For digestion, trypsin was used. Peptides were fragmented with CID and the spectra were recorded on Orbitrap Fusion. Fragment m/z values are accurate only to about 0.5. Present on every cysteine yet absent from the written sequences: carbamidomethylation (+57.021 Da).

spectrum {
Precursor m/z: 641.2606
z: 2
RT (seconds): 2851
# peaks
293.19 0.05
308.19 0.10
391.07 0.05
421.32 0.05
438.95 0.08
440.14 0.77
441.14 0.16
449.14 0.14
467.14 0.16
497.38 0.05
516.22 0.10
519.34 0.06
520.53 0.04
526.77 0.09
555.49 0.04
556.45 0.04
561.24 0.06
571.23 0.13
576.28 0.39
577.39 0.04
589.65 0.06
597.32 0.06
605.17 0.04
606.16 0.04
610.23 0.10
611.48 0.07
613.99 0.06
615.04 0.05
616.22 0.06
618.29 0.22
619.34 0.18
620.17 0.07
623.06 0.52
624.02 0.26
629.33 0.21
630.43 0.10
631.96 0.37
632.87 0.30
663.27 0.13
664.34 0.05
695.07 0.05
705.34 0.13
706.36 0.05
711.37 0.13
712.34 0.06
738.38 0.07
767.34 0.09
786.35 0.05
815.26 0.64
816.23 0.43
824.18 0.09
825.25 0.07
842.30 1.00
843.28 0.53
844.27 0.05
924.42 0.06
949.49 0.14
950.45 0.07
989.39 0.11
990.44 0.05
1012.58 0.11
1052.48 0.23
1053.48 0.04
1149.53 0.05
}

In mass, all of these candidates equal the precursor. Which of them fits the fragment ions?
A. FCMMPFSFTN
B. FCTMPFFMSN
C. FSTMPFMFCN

Select C (FSTMPFMFCN).

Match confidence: secure
Peak assignments:
293.19	y2 +CN
440.14	y3 +F
571.23	y4 +M
815.26	y6 +PF
467.14	b4
711.37	b6 +PF
842.30	b7 +M
989.39	b8 +F
1149.53	b9 +C
449.14	b4-H2O
308.19	a3
631.96	precursor-H2O 2+
441.14	y3 13C
712.34	b6 13C
816.23	y6 13C
843.28	b7 13C
990.44	b8 13C